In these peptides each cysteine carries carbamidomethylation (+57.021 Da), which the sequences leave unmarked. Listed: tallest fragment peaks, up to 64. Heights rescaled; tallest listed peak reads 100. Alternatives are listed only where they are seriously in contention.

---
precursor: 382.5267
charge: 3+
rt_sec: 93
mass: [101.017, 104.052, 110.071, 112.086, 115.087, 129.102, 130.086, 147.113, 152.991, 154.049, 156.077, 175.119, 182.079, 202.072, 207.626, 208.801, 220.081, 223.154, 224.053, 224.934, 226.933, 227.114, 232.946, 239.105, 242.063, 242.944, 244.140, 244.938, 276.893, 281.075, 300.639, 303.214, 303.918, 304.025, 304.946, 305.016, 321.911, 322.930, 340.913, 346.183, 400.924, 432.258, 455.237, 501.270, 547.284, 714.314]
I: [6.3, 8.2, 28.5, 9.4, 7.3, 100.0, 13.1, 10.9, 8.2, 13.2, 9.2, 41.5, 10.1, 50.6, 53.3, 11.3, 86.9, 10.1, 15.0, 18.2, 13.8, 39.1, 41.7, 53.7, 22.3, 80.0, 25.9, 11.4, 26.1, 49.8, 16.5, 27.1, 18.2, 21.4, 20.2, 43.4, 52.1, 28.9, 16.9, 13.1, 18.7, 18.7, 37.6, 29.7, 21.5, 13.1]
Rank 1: SRPNSGDEKR [near certain]
Mods: none; Elemental formula: C44H76N18O18; Precursor mass error: -0.2 ppm; Matched intensity: 23%; Backbone bonds with an ion: 6 of 9; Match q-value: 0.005; Precursor neutral mass: 1144.558 Da; Residues the ladder does not order: S1-R2, P3-N4, S5-G6
Peak annotations:
ion	m/z
imm(R-NH3)	112.09
y1	175.12
y3-H2O++	207.63
b2-NH3	227.11
b2	244.14
y2	303.21
y3	432.26
b4	455.24
y4	547.28
b7	714.31

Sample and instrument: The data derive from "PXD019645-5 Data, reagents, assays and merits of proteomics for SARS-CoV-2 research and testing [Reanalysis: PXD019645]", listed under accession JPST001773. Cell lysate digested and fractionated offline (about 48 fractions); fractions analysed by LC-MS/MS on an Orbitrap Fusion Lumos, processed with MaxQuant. Digestion enzyme: trypsin. Recorded on Orbitrap Fusion Lumos.